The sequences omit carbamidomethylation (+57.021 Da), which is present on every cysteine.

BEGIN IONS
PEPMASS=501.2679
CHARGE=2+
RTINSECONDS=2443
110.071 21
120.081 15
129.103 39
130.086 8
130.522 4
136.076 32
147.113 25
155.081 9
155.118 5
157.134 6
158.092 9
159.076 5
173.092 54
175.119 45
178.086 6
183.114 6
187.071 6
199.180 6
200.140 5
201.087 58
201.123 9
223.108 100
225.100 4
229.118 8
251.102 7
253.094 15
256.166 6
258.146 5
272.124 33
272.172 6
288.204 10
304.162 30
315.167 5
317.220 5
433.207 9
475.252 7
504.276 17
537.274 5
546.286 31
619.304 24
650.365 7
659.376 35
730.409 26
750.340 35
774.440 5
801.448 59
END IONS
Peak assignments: 175.119: y1, 304.162: y2, 433.207: y3, 546.286: y4, 659.376: y5, 730.409: y6, 801.448: y7, 201.087: b2, 272.124: b3, 158.092: y1-NH3, 173.092: a2, 256.166: internal AAL
Candidates, best first:
1. AEAALIEER - very strong
Mods: none | Molecular formula: C42H72N12O16 | Calculated mass: 1000.5189 Da | Mass error: +2.3 ppm | Explained intensity: 46% | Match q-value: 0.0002 | Source protein: Uncharacterized protein (LOC101257216, A0A3Q7EP51) | Position in protein: 143-151 | Protein's organism: Solanum lycopersicum | Residues the ladder does not order: A1-E2

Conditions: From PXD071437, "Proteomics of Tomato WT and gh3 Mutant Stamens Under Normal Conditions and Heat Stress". The sample under study is from Solanum lycopersicum. Experimental condition: strain: Micro-Tom; material: stamens from 10 mm floral buds. enzyme=trypsin. Instrument used: Q Exactive.